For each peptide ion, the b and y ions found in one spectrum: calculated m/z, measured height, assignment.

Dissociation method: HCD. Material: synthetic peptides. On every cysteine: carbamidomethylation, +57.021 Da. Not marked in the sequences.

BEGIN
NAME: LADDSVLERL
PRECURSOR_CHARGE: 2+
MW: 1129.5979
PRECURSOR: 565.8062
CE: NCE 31
|| peak_mz || I || assignment ||
|| 132.10 || 1 || y1 ||
|| 185.13 || 31 || b2 ||
|| 288.20 || 6 || y2 ||
|| 300.16 || 7 || b3 ||
|| 415.18 || 4 || b4 ||
|| 417.25 || 11 || y3 ||
|| 530.33 || 30 || y4 ||
|| 601.28 || 2 || b6 ||
|| 629.40 || 19 || y5 ||
|| 716.43 || 35 || y6 ||
|| 831.46 || 30 || y7 ||
|| 946.48 || 100 || y8 ||
|| 999.51 || 4 || b9 ||
|| 1017.52 || 44 || y9 ||
END

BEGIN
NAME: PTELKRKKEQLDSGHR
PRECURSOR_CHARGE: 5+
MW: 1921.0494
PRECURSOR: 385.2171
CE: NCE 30
|| peak_mz || I || assignment ||
|| 156.59 || 49 || y2^2 ||
|| 175.12 || 82 || y1 ||
|| 185.10 || 27 || y3^2 ||
|| 199.11 || 11 || b2 ||
|| 228.62 || 91 || y4^2 ||
|| 286.13 || 13 || y5^2 ||
|| 312.18 || 58 || y2 ||
|| 327.88 || 2 || b8^3 ||
|| 328.15 || 2 || b3 ||
|| 342.67 || 9 || y6^2 ||
|| 369.20 || 71 || y3 ||
|| 370.89 || 4 || b9^3 ||
|| 413.58 || 9 || b10^3 ||
|| 441.23 || 4 || b4 ||
|| 451.27 || 9 || b11^3 ||
|| 451.92 || 7 || y11^3 ||
|| 456.23 || 100 || y4 ||
|| 489.62 || 22 || b12^3 ||
|| 491.31 || 2 || b8^2 ||
|| 494.61 || 18 || y12^3 ||
|| 518.63 || 4 || b13^3 ||
|| 532.31 || 51 || y13^3 ||
|| 535.27 || 2 || y9^2 ||
|| 537.63 || 2 || b14^3 ||
|| 569.33 || 18 || b5 ||
|| 571.26 || 53 || y5 ||
|| 575.32 || 20 || y14^3 ||
|| 619.86 || 4 || b10^2 ||
|| 676.41 || 4 || b11^2 ||
|| 677.37 || 7 || y11^2 ||
|| 684.34 || 9 || y6 ||
|| 812.40 || 2 || y7 ||
END

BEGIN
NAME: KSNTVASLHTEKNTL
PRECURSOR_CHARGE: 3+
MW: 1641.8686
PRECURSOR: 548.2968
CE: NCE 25
|| peak_mz || I || assignment ||
|| 421.72 || 33 || y7^2 ||
|| 469.76 || 67 || b9^2 ||
|| 705.38 || 67 || y6 ||
|| 757.89 || 100 || y14^2 ||
END

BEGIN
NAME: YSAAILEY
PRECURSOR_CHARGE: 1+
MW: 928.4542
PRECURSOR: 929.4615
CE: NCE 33
|| peak_mz || I || assignment ||
|| 182.08 || 6 || y1 ||
|| 251.10 || 11 || b2 ||
|| 311.12 || 6 || y2 ||
|| 322.14 || 54 || b3 ||
|| 393.18 || 100 || b4 ||
|| 424.21 || 5 || y3 ||
|| 506.26 || 33 || b5 ||
|| 619.34 || 4 || b6 ||
|| 748.39 || 3 || b7 ||
END

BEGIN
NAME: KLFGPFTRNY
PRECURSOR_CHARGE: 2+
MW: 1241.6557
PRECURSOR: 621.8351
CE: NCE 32
|| peak_mz || I || assignment ||
|| 182.08 || 2 || y1 ||
|| 242.19 || 9 || b2 ||
|| 389.25 || 6 || b3 ||
|| 399.20 || 7 || y6^2 ||
|| 427.71 || 1 || y7^2 ||
|| 446.28 || 3 || b4 ||
|| 452.23 || 2 || y3 ||
|| 501.25 || 1 || y8^2 ||
|| 553.27 || 5 || y4 ||
|| 700.34 || 3 || y5 ||
|| 797.39 || 26 || y6 ||
|| 854.42 || 51 || y7 ||
|| 1001.48 || 100 || y8 ||
|| 1114.57 || 37 || y9 ||
END

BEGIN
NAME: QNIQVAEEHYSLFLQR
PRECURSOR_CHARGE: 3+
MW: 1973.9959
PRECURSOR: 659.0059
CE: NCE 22
|| peak_mz || I || assignment ||
|| 243.11 || 13 || b2 ||
|| 356.19 || 13 || b3 ||
|| 532.29 || 4 || y8^2 ||
|| 563.33 || 4 || y4 ||
|| 596.81 || 9 || y9^2 ||
|| 661.33 || 22 || y10^2 ||
|| 696.85 || 100 || y11^2 ||
|| 746.38 || 61 || y12^2 ||
|| 763.45 || 9 || y6 ||
|| 810.41 || 43 || y13^2 ||
|| 866.95 || 30 || y14^2 ||
|| 923.98 || 9 || y15^2 ||
|| 926.51 || 4 || y7 ||
END

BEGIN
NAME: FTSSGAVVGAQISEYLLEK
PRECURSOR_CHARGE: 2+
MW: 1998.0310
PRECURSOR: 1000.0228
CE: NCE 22
|| peak_mz || I || assignment ||
|| 389.24 || 6 || y3 ||
|| 502.32 || 6 || y4 ||
|| 551.25 || 12 || b6 ||
|| 650.31 || 29 || b7 ||
|| 749.38 || 30 || b8 ||
|| 794.43 || 5 || y6 ||
|| 806.40 || 11 || b9 ||
|| 832.45 || 6 || y16^2 ||
|| 875.96 || 12 || y17^2 ||
|| 877.44 || 7 || b10 ||
|| 881.46 || 14 || y7 ||
|| 926.49 || 6 || y18^2 ||
|| 994.55 || 9 || y8 ||
|| 1005.50 || 6 || b11 ||
|| 1118.58 || 10 || b12 ||
|| 1122.60 || 18 || y9 ||
|| 1193.64 || 20 || y10 ||
|| 1250.66 || 100 || y11 ||
|| 1349.73 || 75 || y12 ||
|| 1448.80 || 29 || y13 ||
|| 1576.86 || 11 || y15 ||
|| 1610.81 || 5 || b16 ||
|| 1750.92 || 6 || y17 ||
END

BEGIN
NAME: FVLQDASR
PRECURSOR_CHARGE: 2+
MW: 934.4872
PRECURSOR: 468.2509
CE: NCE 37
|| peak_mz || I || assignment ||
|| 175.12 || 19 || y1 ||
|| 247.14 || 22 || b2 ||
|| 262.15 || 5 || y2 ||
|| 333.19 || 44 || y3 ||
|| 448.22 || 34 || y4 ||
|| 576.27 || 37 || y5 ||
|| 689.36 || 100 || y6 ||
|| 788.43 || 12 || y7 ||
END

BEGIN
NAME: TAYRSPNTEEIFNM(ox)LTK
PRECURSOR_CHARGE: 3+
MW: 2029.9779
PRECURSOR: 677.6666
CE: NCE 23
|| peak_mz || I || assignment ||
|| 147.11 || 13 || y1 ||
|| 173.09 || 22 || b2 ||
|| 248.16 || 12 || y2 ||
|| 361.24 || 4 || y3 ||
|| 385.20 || 10 || y6^2 ||
|| 395.70 || 6 || b7^2 ||
|| 441.74 || 16 || y7^2 ||
|| 446.22 || 17 || b8^2 ||
|| 492.26 || 6 || b4 ||
|| 506.26 || 4 || y8^2 ||
|| 508.28 || 6 || y4 ||
|| 510.74 || 36 || b9^2 ||
|| 570.78 || 3 || y9^2 ||
|| 575.26 || 85 || b10^2 ||
|| 579.29 || 6 || b5 ||
|| 621.31 || 6 || y10^2 ||
|| 622.32 || 38 || y5 ||
|| 631.80 || 32 || b11^2 ||
|| 705.34 || 7 || b12^2 ||
|| 762.36 || 1 || b13^2 ||
|| 769.39 || 100 || y6 ||
|| 790.38 || 14 || b7 ||
|| 835.88 || 10 || b14^2 ||
|| 882.48 || 41 || y7 ||
|| 891.43 || 10 || b8 ||
|| 892.42 || 9 || b15^2 ||
|| 929.95 || 48 || y15^2 ||
|| 942.94 || 12 || b16^2 ||
|| 965.47 || 4 || y16^2 ||
|| 1011.52 || 48 || y8 ||
|| 1020.47 || 16 || b9 ||
|| 1140.56 || 9 || y9 ||
|| 1149.52 || 32 || b10 ||
|| 1241.61 || 3 || y10 ||
|| 1262.60 || 7 || b11 ||
END